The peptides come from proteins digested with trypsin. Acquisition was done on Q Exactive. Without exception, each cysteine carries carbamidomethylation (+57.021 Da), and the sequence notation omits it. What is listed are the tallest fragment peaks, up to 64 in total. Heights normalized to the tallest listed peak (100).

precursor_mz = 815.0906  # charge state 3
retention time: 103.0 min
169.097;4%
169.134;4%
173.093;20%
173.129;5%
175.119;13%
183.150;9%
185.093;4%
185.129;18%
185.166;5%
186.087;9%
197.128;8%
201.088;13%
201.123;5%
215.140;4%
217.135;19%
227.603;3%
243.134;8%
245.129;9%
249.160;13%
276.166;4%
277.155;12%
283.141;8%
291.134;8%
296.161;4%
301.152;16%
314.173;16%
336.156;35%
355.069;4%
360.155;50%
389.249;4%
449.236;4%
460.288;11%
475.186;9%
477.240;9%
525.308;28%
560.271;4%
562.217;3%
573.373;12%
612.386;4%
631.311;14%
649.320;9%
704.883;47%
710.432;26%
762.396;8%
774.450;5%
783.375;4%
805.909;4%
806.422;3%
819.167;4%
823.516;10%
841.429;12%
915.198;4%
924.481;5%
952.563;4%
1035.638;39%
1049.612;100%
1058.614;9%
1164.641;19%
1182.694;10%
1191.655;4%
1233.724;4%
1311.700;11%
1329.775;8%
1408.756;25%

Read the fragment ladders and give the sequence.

Precursor m/z 815.0906, charge 3+, neutral mass 2442.250 Da.

The y ladder begins at 19.018 (water plus a proton) and is read from the C-terminus:
y1 175.119: +156.101 = R
y2 276.166: +101.047 = T
y3 389.249: +113.083 = L/I
y4 460.288: +71.039 = A
y5 573.373: +113.085 = L/I
y6 710.432: +137.059 = H
y7 823.516: +113.084 = L/I
y8 952.563: +129.047 = E
y9 1049.612: +97.049 = P
y10 1164.641: +115.029 = D
y11 1311.700: +147.059 = F
y12 1408.756: +97.056 = P
From the last y ion to the whole peptide (MH+): 1034.50 = a gap that this step does not resolve

b-ion ladder, read starting at the N-terminus, from a single proton (1.007):
b2 173.093: +172.086 = a gap (could be A + T, in either order)
b3 336.156: +163.063 = Y
b4 449.236: +113.080 = L/I
b6 649.320: +200.084 = a gap (could be A + E, in either order)
b7 762.396: +113.076 = L/I

From b 762.396, y 1408.756 and the neutral mass: 273.11 = a gap (could be C(+57.02) + L/I, or S + W, in either order)

These singly charged ions give only part of the sequence: [gap 172.086]YL[gap 200.084]L[gap 273.11]PFDPELHLALTR. Each L may be isoleucine.

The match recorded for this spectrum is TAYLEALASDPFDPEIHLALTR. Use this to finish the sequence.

TA accounts for the 172.086 gap (calc. 172.085).
EA accounts for the 200.084 gap (calc. 200.080).
ASD accounts for the 273.11 gap (calc. 273.096).
The whole peptide comes to 2442.243 Da, against 2442.250 measured.

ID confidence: high
Peak assignments: 175.12 y1; 276.17 y2; 389.25 y3; 460.29 y4; 573.37 y5; 710.43 y6; 823.52 y7; 952.56 y8; 1049.61 y9; 525.31 y9^2; 1164.64 y10; 1311.70 y11; 1408.76 y12; 704.88 y12^2; 805.91 y14^2; 841.43 y15^2; 173.09 b2; 336.16 b3; 449.24 b4; 649.32 b6; 762.40 b7; 924.48 y17-18^2; 560.27 b5-18; 631.31 b6-18; 185.13 int(AL); 197.13 int(LT-18); 201.09 int(EA); 215.14 int(LT); 217.14 int(PF-28); 243.13 int(LE); 245.13 int(PF); 249.16 int(YL-28); 277.16 int(YL); 296.16 int(LEA-18); 314.17 int(LEA); 360.16 int(DPF); 475.19 int(DPFD)